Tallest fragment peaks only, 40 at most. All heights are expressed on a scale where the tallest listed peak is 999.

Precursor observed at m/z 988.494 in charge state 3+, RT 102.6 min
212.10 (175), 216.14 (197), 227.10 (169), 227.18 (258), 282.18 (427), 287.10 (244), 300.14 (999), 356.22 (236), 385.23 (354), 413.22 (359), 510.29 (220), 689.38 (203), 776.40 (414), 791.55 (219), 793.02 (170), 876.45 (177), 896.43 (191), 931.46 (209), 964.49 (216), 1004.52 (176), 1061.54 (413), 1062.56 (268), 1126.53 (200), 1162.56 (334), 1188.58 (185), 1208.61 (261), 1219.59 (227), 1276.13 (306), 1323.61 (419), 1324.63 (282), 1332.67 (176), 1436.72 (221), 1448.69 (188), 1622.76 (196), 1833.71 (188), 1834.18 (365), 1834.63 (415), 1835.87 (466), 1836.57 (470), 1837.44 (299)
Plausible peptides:
1. MPAILDGEEAVSKWLDFGEVSTQEALK (prob. 0.90)
Modified residues: none; Calculated monoisotopic mass: 2962.4634 Da; Explained intensity: 46%; Protein match: Abasic site processing protein HMCES (HMCES, Q96FZ2); Organism: Homo sapiens
Assignments:
212.10 175 unassigned
216.14 197 unassigned
227.10 169 unassigned
227.18 258 unassigned
282.18 427 internal PAI
287.10 244 unassigned
300.14 999 b3
356.22 236 unassigned
385.23 354 a4
413.22 359 b4
510.29 220 internal PAILD
689.38 203 y6
776.40 414 y7
791.55 219 unassigned
793.02 170 unassigned
876.45 177 unassigned
896.43 191 unassigned
931.46 209 unassigned
964.49 216 unassigned
1004.52 176 y9
1061.54 413 y10
1062.56 268 unassigned
1126.53 200 b11
1162.56 334 unassigned
1188.58 185 unassigned
1208.61 261 y11
1219.59 227 y22^2+
1276.13 306 y23^2+
1323.61 419 unassigned
1324.63 282 b13-17
1332.67 176 y24^2+
1436.72 221 y13
1448.69 188 unassigned
1622.76 196 unassigned
1833.71 188 unassigned
1834.18 365 unassigned
1834.63 415 unassigned
1835.87 466 unassigned
1836.57 470 unassigned
1837.44 299 unassigned

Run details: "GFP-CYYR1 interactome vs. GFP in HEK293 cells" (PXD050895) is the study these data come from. The sample was prepared from Homo sapiens. The sample: strain: HEK293; material: cell lysate; extract: GFP-Trap affinity pull-down. Protein cleavage by trypsin. Data were collected with HCD fragmentation on Q Exactive HF-X.